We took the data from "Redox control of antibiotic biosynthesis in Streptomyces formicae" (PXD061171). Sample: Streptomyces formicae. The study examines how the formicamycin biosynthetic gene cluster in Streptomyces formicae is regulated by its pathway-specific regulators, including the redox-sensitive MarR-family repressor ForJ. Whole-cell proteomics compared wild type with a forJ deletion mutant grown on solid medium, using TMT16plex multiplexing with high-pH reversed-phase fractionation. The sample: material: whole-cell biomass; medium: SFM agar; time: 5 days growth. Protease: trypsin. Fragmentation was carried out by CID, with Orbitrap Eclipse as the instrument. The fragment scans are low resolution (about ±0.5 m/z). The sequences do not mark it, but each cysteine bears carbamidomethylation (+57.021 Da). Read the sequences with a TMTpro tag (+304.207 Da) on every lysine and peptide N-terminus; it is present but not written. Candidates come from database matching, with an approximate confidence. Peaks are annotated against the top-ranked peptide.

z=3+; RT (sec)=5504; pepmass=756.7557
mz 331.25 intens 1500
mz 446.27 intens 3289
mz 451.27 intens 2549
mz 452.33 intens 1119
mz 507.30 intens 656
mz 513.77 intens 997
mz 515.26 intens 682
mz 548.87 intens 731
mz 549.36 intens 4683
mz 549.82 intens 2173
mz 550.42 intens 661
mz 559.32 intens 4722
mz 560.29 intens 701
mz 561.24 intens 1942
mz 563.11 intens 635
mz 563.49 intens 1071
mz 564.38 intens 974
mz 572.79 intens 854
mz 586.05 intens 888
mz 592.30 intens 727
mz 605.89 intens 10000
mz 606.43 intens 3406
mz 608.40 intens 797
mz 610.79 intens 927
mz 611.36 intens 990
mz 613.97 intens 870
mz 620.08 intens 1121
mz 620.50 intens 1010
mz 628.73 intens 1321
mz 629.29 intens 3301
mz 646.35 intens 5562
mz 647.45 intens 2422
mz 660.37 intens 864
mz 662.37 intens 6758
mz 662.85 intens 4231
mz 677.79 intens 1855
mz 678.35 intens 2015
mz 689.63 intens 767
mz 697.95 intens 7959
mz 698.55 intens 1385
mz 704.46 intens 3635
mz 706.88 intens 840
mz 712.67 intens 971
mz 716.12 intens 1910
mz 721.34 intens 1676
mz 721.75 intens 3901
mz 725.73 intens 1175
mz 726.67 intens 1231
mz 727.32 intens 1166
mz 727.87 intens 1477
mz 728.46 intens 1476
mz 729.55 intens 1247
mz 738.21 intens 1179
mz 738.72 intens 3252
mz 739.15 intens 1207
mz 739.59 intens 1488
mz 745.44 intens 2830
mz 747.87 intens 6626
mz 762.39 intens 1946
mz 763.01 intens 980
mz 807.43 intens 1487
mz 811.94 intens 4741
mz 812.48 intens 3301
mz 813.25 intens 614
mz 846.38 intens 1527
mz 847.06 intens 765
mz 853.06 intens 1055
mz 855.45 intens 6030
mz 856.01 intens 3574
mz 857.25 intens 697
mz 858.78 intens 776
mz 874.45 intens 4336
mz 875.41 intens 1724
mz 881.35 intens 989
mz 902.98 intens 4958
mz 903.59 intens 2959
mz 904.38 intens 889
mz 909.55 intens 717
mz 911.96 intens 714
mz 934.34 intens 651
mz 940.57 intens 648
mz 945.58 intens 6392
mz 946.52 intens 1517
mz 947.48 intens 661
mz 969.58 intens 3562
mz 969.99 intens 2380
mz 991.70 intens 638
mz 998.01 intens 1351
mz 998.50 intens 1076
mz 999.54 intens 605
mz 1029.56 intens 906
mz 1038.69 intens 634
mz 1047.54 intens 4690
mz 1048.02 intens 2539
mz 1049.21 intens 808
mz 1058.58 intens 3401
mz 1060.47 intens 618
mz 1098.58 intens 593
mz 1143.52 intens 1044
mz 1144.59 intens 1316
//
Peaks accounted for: 331.25 y3 +GVR | 446.27 y4 +D | 559.32 y5 +I | 646.35 y6 +S | 745.44 y7 +V | 874.45 y8 +E | 945.58 y9 +A | 1058.58 y10 +L | 513.77 b7++ | 549.36 b8++ +A | 605.89 b9++ +L | 662.37 b10++ +L | 697.95 b11++ +A | 762.39 b12++ +E | 811.94 b13++ +V | 855.45 b14++ +S | 911.96 b15++ +I | 969.99 b16++ +D | 998.01 b17++ +G | 1047.54 b18++ +V | 1038.69 b18-H2O++ | 560.29 y5 M+1 | 647.45 y6 M+1 | 875.41 y8 M+1 | 946.52 y9 M+1
Shortlist:
1. HLLDADGALLAEVSIDGVR (secure)
PTMs: only the fixed ones; Elemental formula: C93[13C]7H167N25[15N]2O32; Theoretical neutral mass: 2267.2446 Da; Explained intensity: 44%; Bond coverage: 12 of 18; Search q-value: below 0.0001; Taxon: Streptomyces formicae; Precursor neutral mass: 2267.245 Da; Stretches of unproven order: H1-G7